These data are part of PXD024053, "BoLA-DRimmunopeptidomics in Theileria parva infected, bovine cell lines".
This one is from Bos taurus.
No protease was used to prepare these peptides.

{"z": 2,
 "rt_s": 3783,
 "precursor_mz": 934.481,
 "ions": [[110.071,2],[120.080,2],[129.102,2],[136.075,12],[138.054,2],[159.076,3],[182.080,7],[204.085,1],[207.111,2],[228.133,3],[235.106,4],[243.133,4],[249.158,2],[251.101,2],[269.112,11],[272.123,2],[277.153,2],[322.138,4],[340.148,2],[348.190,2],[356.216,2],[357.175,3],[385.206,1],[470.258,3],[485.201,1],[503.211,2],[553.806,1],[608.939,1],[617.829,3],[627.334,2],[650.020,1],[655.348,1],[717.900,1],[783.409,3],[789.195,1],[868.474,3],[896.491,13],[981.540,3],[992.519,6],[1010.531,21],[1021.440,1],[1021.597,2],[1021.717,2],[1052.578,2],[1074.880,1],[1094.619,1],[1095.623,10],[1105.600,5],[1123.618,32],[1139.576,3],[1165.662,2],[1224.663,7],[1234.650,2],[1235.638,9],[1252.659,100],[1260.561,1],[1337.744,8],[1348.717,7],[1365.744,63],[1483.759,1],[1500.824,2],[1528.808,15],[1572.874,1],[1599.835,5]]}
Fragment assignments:
- y1, 182.080
- y2, 269.112
- y3, 340.148
- y4, 503.211
- y12, 1483.759
- b3, 272.123
- b4, 385.206
- b6, 655.348
- b7, 783.409
- b8, 896.491
- b9, 1010.531
- b10, 1123.618
- b11, 1252.659
- b12, 1365.744
- b13, 1528.808
- b14, 1599.835
- y2-H2O, 251.101
- y3-H2O, 322.138
- y4-H2O, 485.201
- b9-H2O, 992.519
- b10-H2O, 1105.600
- b11-H2O, 1234.650
- b11-NH3, 1235.638
- b11-H2O(2+), 617.829
- b12-NH3, 1348.717
- a10, 1095.623
- a11, 1224.663
- a12, 1337.744
- int. AS, 159.076
- int. YA-CO, 207.111
- int. IN, 228.133
- int. YA, 235.106
- int. LE, 243.133
- int. LY-CO, 249.158
- int. LY, 277.153
- int. LYA, 348.190
- int. LEL, 356.216
- int. NLE, 357.175
- int. INLE, 470.258
- immonium Y, 136.075
Possible sequences:
1) EAAINRQINLELYASY (99%)
Mods: none; Chemical formula: C83H130N22O27; Calculated monoisotopic mass: 1866.9476 Da; Share of listed intensity explained: 90%; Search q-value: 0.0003